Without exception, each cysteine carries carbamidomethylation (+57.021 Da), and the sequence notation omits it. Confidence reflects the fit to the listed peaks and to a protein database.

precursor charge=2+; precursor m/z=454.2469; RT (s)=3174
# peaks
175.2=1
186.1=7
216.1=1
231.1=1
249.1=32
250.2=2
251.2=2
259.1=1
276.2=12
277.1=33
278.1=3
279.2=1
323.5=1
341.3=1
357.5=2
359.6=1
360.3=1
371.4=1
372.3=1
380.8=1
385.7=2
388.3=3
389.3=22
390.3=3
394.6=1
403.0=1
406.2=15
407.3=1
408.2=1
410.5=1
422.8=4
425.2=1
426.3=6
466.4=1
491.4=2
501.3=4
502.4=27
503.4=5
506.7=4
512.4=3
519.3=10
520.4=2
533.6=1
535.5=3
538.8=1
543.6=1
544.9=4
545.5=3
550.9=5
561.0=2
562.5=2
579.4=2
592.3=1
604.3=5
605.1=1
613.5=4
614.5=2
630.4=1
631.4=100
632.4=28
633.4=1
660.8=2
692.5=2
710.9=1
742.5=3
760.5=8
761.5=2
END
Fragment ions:
y5: 631.4
b2: 277.1
a2: 249.1
y4: 502.4
y3: 389.3
b3: 406.2
y2: 276.2
b4: 519.3
y6: 760.5
y4 iso1: 503.4
b4-H2O: 501.3
y5-H2O: 613.5
b3-H2O: 388.3
y6-H2O: 742.5
y3 iso1: 390.3
b4 iso1: 520.4
y6 iso1: 761.5
y5-H2O iso1: 614.5
b3 iso1: 407.3
Top candidate: FEELITR
Estimated confidence: 99%
Other possibilities: none found
Modified residues: none | Calculated monoisotopic mass: 906.4811 Da | Mass error: -2.0 ppm | Protein match: Solute-binding protein family 5 domain-containing protein (mhp164, Q601N8) | Protein positions: 754-760 | Species: Mesomycoplasma hyopneumoniae | Residues the ladder does not order: T6-R7

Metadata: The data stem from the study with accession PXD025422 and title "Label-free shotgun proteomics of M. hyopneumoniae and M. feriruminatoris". Species in the dataset: Mesomycoplasma hyopneumoniae 232 and Mycoplasma feriruminatoris. Sample details: strain: 232; material: cells; medium: Hayflick medium without glucose with 0.5% sodium pyruvate; time: 48 h growth. Protease: trypsin. MS instrument: LTQ Orbitrap Velos | fragmentation: CID. Fragment m/z values are accurate only to about 0.5.